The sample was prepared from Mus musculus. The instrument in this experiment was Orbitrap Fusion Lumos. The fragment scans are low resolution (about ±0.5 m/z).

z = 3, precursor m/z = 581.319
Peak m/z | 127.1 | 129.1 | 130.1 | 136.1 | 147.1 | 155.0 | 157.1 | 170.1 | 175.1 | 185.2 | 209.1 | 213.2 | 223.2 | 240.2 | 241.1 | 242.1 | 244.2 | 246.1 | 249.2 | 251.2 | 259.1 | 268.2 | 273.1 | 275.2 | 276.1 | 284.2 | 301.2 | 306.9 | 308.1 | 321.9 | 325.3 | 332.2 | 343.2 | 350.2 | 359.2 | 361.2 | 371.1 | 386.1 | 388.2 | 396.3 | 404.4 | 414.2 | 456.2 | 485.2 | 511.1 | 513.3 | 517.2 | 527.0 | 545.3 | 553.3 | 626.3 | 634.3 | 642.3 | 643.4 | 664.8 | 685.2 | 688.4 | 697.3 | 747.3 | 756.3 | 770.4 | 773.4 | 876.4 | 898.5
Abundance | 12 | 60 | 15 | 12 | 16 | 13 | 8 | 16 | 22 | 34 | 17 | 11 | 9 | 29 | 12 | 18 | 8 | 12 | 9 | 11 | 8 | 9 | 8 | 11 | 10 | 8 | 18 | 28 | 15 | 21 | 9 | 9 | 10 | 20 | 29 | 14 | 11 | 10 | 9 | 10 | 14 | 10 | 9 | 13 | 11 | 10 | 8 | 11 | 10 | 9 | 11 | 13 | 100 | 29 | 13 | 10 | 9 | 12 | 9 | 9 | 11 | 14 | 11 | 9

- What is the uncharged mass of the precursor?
  With 1.00728 as the proton mass, (m/z − 1.00728) × 3 = 1740.935 Da.

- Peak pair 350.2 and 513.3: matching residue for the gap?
  The difference is 163.1, which corresponds to tyrosine (Y), residue mass 163.1.

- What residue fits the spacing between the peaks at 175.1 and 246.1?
  Measured gap 71.0 versus residue mass 71.0: a match to alanine (A).

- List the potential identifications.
  1. VLHYLAM[+15.9949]QKPADLAR (99%)

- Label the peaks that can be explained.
  y6 642.3, a2 185.2, y3 359.2, y6 isotope 643.4, y1 175.1, b3 350.2, immonium Y 136.1, y2 246.1, b6 or y12^2 697.3, y7 770.4, b5 626.3, b2 213.2, y5 545.3, b4 513.3, y8 898.5, b3-H2O 332.2, y1-H2O 157.1

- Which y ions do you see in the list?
  y1, y2, y3, y5, y6, y7 and y8.